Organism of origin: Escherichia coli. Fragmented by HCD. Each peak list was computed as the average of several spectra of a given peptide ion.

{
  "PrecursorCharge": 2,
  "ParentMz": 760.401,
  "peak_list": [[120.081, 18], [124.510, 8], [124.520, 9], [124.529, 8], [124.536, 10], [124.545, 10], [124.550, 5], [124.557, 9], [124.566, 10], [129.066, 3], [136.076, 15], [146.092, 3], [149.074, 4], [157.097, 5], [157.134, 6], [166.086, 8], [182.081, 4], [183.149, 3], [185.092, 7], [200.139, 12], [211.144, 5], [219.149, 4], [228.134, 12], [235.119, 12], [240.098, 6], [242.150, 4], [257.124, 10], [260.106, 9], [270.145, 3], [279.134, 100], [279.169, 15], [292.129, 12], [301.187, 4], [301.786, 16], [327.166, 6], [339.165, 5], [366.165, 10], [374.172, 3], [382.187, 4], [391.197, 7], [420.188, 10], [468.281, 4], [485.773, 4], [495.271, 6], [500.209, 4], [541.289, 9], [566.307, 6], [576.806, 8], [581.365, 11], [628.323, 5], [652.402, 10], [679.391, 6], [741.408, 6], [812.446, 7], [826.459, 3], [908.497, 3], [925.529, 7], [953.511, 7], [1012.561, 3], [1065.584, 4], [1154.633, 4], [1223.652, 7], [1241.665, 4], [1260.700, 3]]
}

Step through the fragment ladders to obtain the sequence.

The precursor at m/z 760.401, charge 2+, has a neutral mass of 1518.787 Da.

y fragments, read from the C-terminus, starting with one water and one proton (19.018):
y1 182.081: +163.063 = Y
y2 279.134: +97.053 = P
y3 366.165: +87.031 = S
Between the last y ion and the whole peptide (MH+): 1153.63 = a gap, left open

b series | from N-terminus | start H+ (1.007):
b(n) 628.323: +627.316 = a gap, left open
b(n) 741.408: +113.085 = L/I
b(n) 812.446: +71.038 = A
b(n) 925.529: +113.083 = L/I
b(n) 1012.561: +87.032 = S
b(n) 1154.633: +142.072 = possibly A + A
b(n) 1241.665: +87.032 = S
From the last b ion to the whole peptide (MH+, less water): 260.12 = a gap consistent with L/I + M(+15.99), or P + Y

These steps get as far as <627.316>LALS<142.072>SPY, leaving the gaps open. Leu and Ile weigh the same, so both are written L.

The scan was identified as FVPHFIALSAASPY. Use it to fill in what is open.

FVPHF accounts for the 627.316 gap (calc. 627.317).
AA accounts for the 142.072 gap (calc. 142.074).
Calculated mass 1518.787 Da; observed 1518.787 Da.

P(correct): 99%
Labelled peaks: 120.081 is F immonium, 136.076 is Y immonium, 182.081 is y(1), 219.149 is a(2), 279.134 is y(2), 327.166 is int. AASP, 366.165 is y(3), 382.187 is int. PHF, 495.271 is int. PHFI, 566.307 is int. PHFIA, 628.323 is b(5), 679.391 is int. PHFIAL, 741.408 is b(6), 812.446 is b(7), 925.529 is b(8), 1012.561 is b(9), 1065.584 is b(10)-H2O, 1154.633 is b(11), 1223.652 is b(12)-H2O, 1241.665 is b(12)